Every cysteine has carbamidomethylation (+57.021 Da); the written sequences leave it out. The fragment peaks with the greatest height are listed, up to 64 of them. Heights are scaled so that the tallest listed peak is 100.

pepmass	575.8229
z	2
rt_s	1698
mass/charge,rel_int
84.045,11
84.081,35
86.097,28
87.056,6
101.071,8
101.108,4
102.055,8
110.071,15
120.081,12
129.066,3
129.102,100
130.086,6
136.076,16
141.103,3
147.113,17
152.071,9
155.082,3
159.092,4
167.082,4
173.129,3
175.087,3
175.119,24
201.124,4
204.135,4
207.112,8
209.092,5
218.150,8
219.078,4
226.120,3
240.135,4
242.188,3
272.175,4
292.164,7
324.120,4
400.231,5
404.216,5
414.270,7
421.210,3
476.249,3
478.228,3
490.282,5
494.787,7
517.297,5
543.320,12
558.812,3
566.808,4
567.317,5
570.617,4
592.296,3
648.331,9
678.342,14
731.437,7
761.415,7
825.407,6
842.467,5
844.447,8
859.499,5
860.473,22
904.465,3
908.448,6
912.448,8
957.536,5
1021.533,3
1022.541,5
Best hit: KLM(+15.99)IAVTSDR selected as M+1 (prob. 0.85) / something unlisted (prob. 0.15)
PTMs: oxidation on M3 | Monoisotopic mass: 1148.6223 Da | Bonds covered: 6 of 9
Assigned peaks: immonium K-NH3 84.081 | immonium L/I 86.097 | y(1) 175.119 | precursor-CH4SO^2 543.320 | y(6) 648.331 | y(8)-CH4SO 844.447 | y(7) 761.415 | y(8) 908.448 | y(9)-CH4SO 957.536 | y(9) iso1 1022.541 | precursor-NH3^2 566.808 | a(1) 101.108 | y(9) 1021.533 | y(4) 478.228 | b(2) 242.188
Another precursor seems to contribute: YKETLLGEAK [z=2] - y(1) 147.113 | y(2) 218.150 | b(2) 292.164 | y(4) 404.216 | b(3) 421.210 | y(5) 517.297 | y(8) 860.473

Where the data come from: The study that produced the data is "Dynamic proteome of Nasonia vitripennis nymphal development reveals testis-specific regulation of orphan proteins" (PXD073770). Source organism: Nasonia vitripennis. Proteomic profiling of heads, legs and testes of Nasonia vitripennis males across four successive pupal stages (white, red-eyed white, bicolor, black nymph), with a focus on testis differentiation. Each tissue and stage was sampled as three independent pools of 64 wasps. The proteins underwent trypsin digestion. Acquisition instrument: Q Exactive HF.